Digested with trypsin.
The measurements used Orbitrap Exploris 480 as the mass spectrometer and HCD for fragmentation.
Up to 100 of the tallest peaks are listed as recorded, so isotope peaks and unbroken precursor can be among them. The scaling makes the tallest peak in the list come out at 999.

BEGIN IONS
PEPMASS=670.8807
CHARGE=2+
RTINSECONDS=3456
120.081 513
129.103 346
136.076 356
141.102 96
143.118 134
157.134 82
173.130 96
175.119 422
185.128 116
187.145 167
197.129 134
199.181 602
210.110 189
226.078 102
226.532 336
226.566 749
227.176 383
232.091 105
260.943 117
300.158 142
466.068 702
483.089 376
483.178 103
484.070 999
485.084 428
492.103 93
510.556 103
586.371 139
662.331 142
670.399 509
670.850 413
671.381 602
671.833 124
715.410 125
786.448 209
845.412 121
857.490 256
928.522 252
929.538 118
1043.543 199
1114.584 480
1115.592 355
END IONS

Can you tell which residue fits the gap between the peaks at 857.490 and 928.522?
A difference of 71.032 is observed; it matches alanine (A), residue mass 71.037.

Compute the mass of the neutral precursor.
1339.747 Da, obtained as 2 × (m/z − 1.00728).

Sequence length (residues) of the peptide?
The peptide has 13 residues.

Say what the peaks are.
m/z 175.119: y1+
m/z 586.371: y5+
m/z 715.410: y6+
m/z 786.448: y7+
m/z 857.490: y8+
m/z 928.522: y9+
m/z 1043.543: y10+
m/z 1114.584: y11+
m/z 227.176: b2+
m/z 199.181: a2+
m/z 300.158: int. IAD
m/z 1115.592: y11+ isotope

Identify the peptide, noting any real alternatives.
{"IIADAAAEGLIQR": 0.99}

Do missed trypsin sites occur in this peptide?
None.